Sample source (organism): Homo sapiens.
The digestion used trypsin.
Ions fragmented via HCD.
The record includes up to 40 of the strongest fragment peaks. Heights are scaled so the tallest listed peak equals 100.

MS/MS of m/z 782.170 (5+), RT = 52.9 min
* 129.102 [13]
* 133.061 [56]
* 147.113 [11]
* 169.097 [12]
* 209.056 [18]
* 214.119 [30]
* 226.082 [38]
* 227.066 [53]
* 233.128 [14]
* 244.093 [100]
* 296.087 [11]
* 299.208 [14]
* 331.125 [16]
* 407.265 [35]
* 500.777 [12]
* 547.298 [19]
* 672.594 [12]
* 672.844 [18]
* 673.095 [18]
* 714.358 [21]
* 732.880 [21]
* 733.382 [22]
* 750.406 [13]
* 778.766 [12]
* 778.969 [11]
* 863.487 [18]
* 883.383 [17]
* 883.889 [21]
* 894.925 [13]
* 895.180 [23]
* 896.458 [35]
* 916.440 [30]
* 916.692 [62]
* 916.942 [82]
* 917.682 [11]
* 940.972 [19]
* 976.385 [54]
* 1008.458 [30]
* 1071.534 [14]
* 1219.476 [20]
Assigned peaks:
* 147.113 = y1
* 407.265 = y3
* 750.406 = y6
* 863.487 = y7
* 500.777 = y8++
* 732.880 = y12++
* 940.972 = y16++
* 714.358 = y18+++
* 896.458 = y23+++
* 244.093 = b2
* 331.125 = b3
* 1219.476 = b11
* 883.383 = b16++
* 129.102 = y1-H2O
* 733.382 = y6-NH3
* 226.082 = b2-H2O
* 227.066 = b2-NH3
* 547.298 = int(PPKSH)
* 883.889 = b16++ iso1
Best hit: DQSSQGDEEKDPPKSHPYSVETPYGFHLDLDFLK as its M+1 isotope
How sure: good, 90%
PTMs: none
Elemental formula: C174H253N43O60
Backbone bonds with an ion: 11 of 33
Protein match: KN motif and ankyrin repeat domain-containing protein 4 (KANK4, Q5T7N3)
Residues: 8-41
Taxon: Homo sapiens